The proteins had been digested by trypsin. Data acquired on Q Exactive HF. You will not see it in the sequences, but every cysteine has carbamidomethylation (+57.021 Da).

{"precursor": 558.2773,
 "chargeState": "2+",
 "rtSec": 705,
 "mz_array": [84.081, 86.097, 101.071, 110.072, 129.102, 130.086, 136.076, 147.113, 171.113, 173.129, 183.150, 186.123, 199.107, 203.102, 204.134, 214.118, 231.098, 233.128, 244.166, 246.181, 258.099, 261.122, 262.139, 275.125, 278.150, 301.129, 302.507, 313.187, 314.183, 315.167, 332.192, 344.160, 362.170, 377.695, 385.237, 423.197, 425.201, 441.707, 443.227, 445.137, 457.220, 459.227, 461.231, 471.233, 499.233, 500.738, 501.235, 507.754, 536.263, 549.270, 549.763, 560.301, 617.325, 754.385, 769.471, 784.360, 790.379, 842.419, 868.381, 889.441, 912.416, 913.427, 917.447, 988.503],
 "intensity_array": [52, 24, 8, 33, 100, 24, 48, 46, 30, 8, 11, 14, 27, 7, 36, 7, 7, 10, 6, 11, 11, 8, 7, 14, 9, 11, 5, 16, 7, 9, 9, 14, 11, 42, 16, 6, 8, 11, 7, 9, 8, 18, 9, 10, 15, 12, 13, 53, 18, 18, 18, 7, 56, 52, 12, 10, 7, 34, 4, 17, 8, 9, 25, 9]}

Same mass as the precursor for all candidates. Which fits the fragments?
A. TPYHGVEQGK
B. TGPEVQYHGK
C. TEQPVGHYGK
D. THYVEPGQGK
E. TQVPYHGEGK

A (TPYHGVEQGK).

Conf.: almost certain
Peak assignments:
- immonium K-NH3, 84.081
- immonium Q, 101.071
- immonium H, 110.072
- y1-H2O, 129.102
- y1-NH3, 130.086
- immonium Y, 136.076
- y1, 147.113
- a2, 171.113
- y2-H2O, 186.123
- b2, 199.107
- y2, 204.134
- internal PY-CO, 233.128
- internal PY, 261.122
- internal YH, 301.129
- y3-H2O, 314.183
- y3-NH3, 315.167
- y3, 332.192
- b3-H2O, 344.160
- b3, 362.170
- y7 2+, 377.695
- internal HGVE, 423.197
- y4-H2O, 443.227
- internal YHGV, 457.220
- y8 2+, 459.227
- y4, 461.231
- a4, 471.233
- b4, 499.233
- y9 2+, 507.754
- precursor-H2O 2+, 549.270
- precursor-NH3 2+, 549.763
- y5, 560.301
- y6, 617.325
- y7, 754.385
- b7, 784.360
- b8, 912.416
- b8 13C, 913.427
- y8, 917.447